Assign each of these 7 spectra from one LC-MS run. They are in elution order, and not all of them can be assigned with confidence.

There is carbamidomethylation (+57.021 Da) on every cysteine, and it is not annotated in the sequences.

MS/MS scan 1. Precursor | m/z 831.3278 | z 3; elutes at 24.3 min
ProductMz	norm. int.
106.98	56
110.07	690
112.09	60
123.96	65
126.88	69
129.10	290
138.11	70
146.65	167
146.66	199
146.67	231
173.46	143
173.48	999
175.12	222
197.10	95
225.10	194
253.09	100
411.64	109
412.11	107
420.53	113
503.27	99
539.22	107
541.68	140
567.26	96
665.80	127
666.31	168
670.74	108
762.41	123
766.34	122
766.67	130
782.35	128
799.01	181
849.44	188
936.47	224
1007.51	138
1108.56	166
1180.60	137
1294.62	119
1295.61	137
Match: HSDS(+79.97)GSDS(+79.97)KHDATASSSSAAATVR (prob. 30%); or HSDSGS(+79.97)DS(+79.97)KHDATASSSSAAATVR (prob. 25%); or HSDS(+79.97)GS(+79.97)DSKHDATASSSSAAATVR (prob. 25%)
Positional isomers that this scan does not fully resolve.
Ions assigned (first sequence): 175.12 = y1, 762.41 = y8, 849.44 = y9, 936.47 = y10, 1007.51 = y11, 1108.56 = y12, 1294.62 = y14, 225.10 = b2, 197.10 = a2, 110.07 = imm. H, 112.09 = imm. R-NH3, 1295.61 = y14+i

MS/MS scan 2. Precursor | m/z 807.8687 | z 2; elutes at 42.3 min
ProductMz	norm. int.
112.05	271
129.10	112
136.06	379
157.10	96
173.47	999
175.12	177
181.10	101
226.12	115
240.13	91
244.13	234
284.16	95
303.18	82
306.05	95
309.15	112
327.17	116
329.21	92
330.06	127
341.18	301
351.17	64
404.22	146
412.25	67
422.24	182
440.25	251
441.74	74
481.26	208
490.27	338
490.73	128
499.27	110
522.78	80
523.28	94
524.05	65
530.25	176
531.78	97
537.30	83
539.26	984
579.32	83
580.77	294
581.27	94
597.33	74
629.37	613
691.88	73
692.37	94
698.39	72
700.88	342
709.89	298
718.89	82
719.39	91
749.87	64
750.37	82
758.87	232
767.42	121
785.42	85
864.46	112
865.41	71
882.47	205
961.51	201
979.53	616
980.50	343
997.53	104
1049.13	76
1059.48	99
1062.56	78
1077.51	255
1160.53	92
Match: VGSLT(+79.97)PPSS(+79.97)PKTQR (prob. 95%)
Ions assigned: 175.12 = y1, 303.18 = y2, 404.22 = y3, 629.37 = y5, 490.73 = y8^2, 1077.51 = y9, 539.26 = y9^2, 157.10 = b2, 244.13 = b3, 698.39 = y6-H3PO4, 785.42 = y7-H3PO4, 882.47 = y8-H3PO4, 441.74 = y8-H3PO4^2, 979.53 = y9-H3PO4, 1059.48 = y9-H2O, 490.27 = y9-H3PO4^2, 530.25 = y9-H2O^2, 1160.53 = y10-H3PO4, 580.77 = y10-H3PO4^2, 226.12 = b3-H2O, 440.25 = b5-H3PO4, 537.30 = b6-H3PO4, 129.10 = a2, 758.87 = precursor-H3PO4^2

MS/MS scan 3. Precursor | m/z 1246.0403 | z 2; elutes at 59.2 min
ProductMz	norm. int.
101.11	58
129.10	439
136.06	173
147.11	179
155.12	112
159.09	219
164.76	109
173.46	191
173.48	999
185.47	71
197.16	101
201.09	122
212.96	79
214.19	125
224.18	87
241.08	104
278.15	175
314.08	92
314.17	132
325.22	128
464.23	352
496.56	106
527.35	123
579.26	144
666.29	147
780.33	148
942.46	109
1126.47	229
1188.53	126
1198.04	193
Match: KIAELEEEQS(+79.97)QGSTTNSDWMK (prob. 80%)
Ions assigned: 147.11 = y1, 278.15 = y2, 464.23 = y3, 579.26 = y4, 666.29 = y5, 780.33 = y6, 1126.47 = y10, 942.46 = b8, 129.10 = y1-H2O, 224.18 = b2-H2O, 101.11 = a1, 214.19 = a2, 314.17 = IAE internal, 159.09 = imm. W

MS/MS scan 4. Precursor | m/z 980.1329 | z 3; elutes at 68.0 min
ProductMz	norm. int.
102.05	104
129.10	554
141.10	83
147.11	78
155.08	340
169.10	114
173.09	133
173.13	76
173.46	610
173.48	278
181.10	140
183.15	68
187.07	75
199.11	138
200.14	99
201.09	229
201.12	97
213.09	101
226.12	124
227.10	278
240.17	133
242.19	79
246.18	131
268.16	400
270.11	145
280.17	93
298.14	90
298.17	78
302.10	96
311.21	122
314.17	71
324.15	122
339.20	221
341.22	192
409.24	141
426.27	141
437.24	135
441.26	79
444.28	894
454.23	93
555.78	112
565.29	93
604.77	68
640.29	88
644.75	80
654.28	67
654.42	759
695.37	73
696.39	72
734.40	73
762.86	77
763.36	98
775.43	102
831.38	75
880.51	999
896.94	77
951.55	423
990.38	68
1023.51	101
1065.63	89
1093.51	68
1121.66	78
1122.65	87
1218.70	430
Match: AELKKGS(+79.97)SEES(+79.97)LGEDPGLAPEPLPTVK (prob. 35%); or AELKKGSS(+79.97)EES(+79.97)LGEDPGLAPEPLPTVK (prob. 30%); or AELKKGS(+79.97)S(+79.97)EESLGEDPGLAPEPLPTVK (prob. 20%)
Positional isomers that this scan does not fully resolve.
Ions assigned (first sequence): 147.11 = y1, 246.18 = y2, 444.28 = y4, 654.42 = y6, 880.51 = y8, 951.55 = y9, 1121.66 = y11, 1218.70 = y12, 201.09 = b2, 314.17 = b3, 129.10 = y1-H2O, 426.27 = y4-H2O, 644.75 = b11-H2O^2, 173.09 = a2, 141.10 = AP-CO internal, 155.08 = PG internal, 169.10 = AP internal, 173.13 = TV-CO internal, 181.10 = PT-H2O internal, 187.07 = GE internal, 199.11 = PT internal, 201.12 = TV internal, 213.09 = DP internal, 227.10 = PE internal, 242.19 = LK internal, 268.16 = PGL internal, 270.11 = DPG internal, 280.17 = PTV-H2O internal, 298.14 = APE internal, 298.17 = PTV internal, 302.10 = GED internal, 324.15 = PEP internal, 339.20 = PGLA internal, 409.24 = PLPT internal, 437.24 = PEPL internal, 102.05 = imm. E

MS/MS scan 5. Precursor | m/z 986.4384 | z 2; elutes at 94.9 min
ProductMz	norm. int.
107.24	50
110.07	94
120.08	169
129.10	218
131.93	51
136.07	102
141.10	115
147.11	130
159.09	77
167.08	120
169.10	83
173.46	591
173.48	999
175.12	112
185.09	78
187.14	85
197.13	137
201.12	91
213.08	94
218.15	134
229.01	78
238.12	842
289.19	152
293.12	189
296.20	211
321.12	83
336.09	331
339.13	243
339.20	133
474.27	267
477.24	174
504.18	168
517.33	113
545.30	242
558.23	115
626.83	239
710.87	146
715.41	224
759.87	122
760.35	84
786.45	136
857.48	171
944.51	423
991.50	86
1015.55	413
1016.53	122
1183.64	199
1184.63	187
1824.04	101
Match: QSS(+79.97)APAS(+79.97)PAASAAGLAGQAAK (prob. 50%); or QS(+79.97)SAPAS(+79.97)PAASAAGLAGQAAK (prob. 40%)
Positional isomers that this scan does not fully resolve.
Ions assigned (first sequence): 147.11 = y1, 218.15 = y2, 289.19 = y3, 474.27 = y5, 545.30 = y6, 715.41 = y8, 786.45 = y9, 857.48 = y10, 944.51 = y11, 1015.55 = y12, 1183.64 = y14, 759.87 = y17^2, 129.10 = y1-H2O, 201.12 = y2-NH3, 626.83 = y15-H3PO4^2, 710.87 = y17-H3PO4^2, 336.09 = S(+79.97)AP internal, 504.18 = PAS(+79.97)PA internal

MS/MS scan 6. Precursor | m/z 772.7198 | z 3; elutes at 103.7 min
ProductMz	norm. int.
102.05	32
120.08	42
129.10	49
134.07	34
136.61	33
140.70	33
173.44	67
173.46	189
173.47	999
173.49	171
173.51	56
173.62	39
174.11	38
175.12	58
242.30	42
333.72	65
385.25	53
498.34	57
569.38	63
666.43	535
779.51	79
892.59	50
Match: VAAQS(+79.97)PPS(+79.97)PASAEALLPALPLR (prob. 60%); or VAAQS(+79.97)PPSPAS(+79.97)AEALLPALPLR (prob. 20%); or VAAQSPPS(+79.97)PAS(+79.97)AEALLPALPLR (prob. 10%)
Positional isomers that this scan does not fully resolve.
Ions assigned (first sequence): 175.12 = y1, 385.25 = y3, 498.34 = y4, 569.38 = y5, 666.43 = y6, 333.72 = y6^2, 779.51 = y7, 892.59 = y8, 102.05 = imm. E

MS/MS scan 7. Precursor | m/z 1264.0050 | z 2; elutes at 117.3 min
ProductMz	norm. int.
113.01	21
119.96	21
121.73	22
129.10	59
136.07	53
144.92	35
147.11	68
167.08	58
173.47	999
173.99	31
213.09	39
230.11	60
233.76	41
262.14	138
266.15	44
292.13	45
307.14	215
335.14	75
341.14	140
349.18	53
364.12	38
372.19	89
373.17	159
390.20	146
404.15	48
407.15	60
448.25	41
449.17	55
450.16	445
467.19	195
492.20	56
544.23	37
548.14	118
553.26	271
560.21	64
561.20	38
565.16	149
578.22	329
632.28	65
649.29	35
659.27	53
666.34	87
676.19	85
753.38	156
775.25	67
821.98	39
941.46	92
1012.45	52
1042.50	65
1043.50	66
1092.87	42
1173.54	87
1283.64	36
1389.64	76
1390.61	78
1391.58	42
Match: (-17.03)-QGS(+79.97)PDQVS(+79.97)PVSEMTSTSLYQDK (prob. 95%)
Ions assigned: 147.11 = y1, 262.14 = y2, 390.20 = y3, 553.26 = y4, 666.34 = y5, 753.38 = y6, 941.46 = y8, 1042.50 = y9, 1173.54 = y10, 1389.64 = y12, 548.14 = b5, 676.19 = b6, 775.25 = b7, 129.10 = y1-H2O, 372.19 = y3-H2O, 373.17 = y3-NH3, 335.14 = b4-H3PO4, 450.16 = b5-H3PO4, 578.22 = b6-H3PO4, 213.09 = PD internal, 292.13 = YQ internal, 341.14 = PDQ internal, 364.12 = VS(+79.97)P internal, 407.15 = YQD internal, 136.07 = imm. Y, 1043.50 = y9+i

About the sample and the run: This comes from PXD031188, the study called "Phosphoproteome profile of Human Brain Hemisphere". Organism: Homo sapiens. Tissue lysis with protease/phosphatase inhibitors, DTT/iodoacetamide, trypsin digestion, desalting, TiO2 phosphopeptide enrichment; label-free LC-MS/MS on Orbitrap Fusion, MaxQuant analysis. Recorded for this sample: material: brain, frontal cortex; hemisphere: left; extract: TiO2 phosphopeptide enrichment. Proteolysis was carried out with trypsin. Recorded with HCD fragmentation (instrument: Orbitrap Fusion).